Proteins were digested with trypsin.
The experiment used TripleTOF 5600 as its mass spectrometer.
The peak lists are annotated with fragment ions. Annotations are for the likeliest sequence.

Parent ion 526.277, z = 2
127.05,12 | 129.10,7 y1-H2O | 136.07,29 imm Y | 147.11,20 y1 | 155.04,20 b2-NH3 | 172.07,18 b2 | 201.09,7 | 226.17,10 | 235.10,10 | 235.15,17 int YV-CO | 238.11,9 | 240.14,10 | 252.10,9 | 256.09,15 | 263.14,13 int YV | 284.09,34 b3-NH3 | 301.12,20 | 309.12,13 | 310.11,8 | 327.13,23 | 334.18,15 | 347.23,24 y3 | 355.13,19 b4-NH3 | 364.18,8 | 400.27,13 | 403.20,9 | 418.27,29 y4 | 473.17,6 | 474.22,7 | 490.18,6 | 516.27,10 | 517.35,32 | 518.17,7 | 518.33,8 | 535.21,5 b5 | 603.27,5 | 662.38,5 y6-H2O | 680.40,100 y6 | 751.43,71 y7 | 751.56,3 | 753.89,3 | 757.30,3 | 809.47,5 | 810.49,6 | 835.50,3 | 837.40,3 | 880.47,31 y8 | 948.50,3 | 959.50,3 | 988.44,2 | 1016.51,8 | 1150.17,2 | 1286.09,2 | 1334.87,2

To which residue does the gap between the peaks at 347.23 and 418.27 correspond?
Spacing 71.04 -> alanine (A), residue mass 71.04.

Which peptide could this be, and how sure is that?
1. GNEAYVASIK	0.99

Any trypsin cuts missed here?
It has none.

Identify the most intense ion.
It is y6 at m/z 680.40: the last 6 residues (YVASIK), charge 1+.

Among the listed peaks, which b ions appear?
b2 and b5.